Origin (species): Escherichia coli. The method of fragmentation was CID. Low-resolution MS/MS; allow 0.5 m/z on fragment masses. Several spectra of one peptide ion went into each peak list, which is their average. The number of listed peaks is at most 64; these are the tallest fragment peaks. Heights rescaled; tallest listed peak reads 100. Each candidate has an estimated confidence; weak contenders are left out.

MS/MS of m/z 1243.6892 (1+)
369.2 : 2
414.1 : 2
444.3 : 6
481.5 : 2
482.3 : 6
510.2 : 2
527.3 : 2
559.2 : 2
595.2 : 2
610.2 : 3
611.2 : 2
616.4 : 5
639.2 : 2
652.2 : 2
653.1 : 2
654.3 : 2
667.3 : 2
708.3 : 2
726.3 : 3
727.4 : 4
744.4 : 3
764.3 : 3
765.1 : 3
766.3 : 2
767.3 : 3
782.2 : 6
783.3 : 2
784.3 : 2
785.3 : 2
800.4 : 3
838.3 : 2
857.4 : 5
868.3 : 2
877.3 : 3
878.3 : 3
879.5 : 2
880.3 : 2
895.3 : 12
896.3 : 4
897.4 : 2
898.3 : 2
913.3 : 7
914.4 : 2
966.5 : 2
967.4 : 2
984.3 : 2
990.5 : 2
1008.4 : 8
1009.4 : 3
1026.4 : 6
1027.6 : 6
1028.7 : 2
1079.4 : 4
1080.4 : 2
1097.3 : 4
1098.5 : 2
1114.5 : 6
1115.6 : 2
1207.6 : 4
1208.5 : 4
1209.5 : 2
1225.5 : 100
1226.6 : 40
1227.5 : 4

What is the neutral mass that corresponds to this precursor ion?
1242.682 Da, which is the difference m/z − 1.00728 multiplied by 1.

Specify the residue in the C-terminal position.
Lysine, K.

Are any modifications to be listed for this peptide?
The answer is no.

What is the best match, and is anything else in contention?
ESGIIQGDLIAK
Reliability: very high, 99%
Alternatives: nothing close

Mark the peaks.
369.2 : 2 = ?
414.1 : 2 = ?
444.3 : 6 = ?
481.5 : 2 = ?
482.3 : 6 = ?
510.2 : 2 = ?
527.3 : 2 = ?
559.2 : 2 = ?
595.2 : 2 = ?
610.2 : 3 = ?
611.2 : 2 = ?
616.4 : 5 = ?
639.2 : 2 = ?
652.2 : 2 = ?
653.1 : 2 = ?
654.3 : 2 = ?
667.3 : 2 = ?
708.3 : 2 = ?
726.3 : 3 = ?
727.4 : 4 = ?
744.4 : 3 = ?
764.3 : 3 = ?
765.1 : 3 = ?
766.3 : 2 = ?
767.3 : 3 = ?
782.2 : 6 = ?
783.3 : 2 = ?
784.3 : 2 = ?
785.3 : 2 = ?
800.4 : 3 = ?
838.3 : 2 = ?
857.4 : 5 = ?
868.3 : 2 = ?
877.3 : 3 = ?
878.3 : 3 = ?
879.5 : 2 = ?
880.3 : 2 = ?
895.3 : 12 = b9-H2O
896.3 : 4 = b9-H2O iso1
897.4 : 2 = ?
898.3 : 2 = ?
913.3 : 7 = ?
914.4 : 2 = ?
966.5 : 2 = ?
967.4 : 2 = ?
984.3 : 2 = ?
990.5 : 2 = ?
1008.4 : 8 = b10-H2O
1009.4 : 3 = b10-H2O iso1
1026.4 : 6 = ?
1027.6 : 6 = ?
1028.7 : 2 = ?
1079.4 : 4 = ?
1080.4 : 2 = ?
1097.3 : 4 = ?
1098.5 : 2 = ?
1114.5 : 6 = ?
1115.6 : 2 = ?
1207.6 : 4 = ?
1208.5 : 4 = ?
1209.5 : 2 = ?
1225.5 : 100 = precursor-H2O
1226.6 : 40 = ?
1227.5 : 4 = ?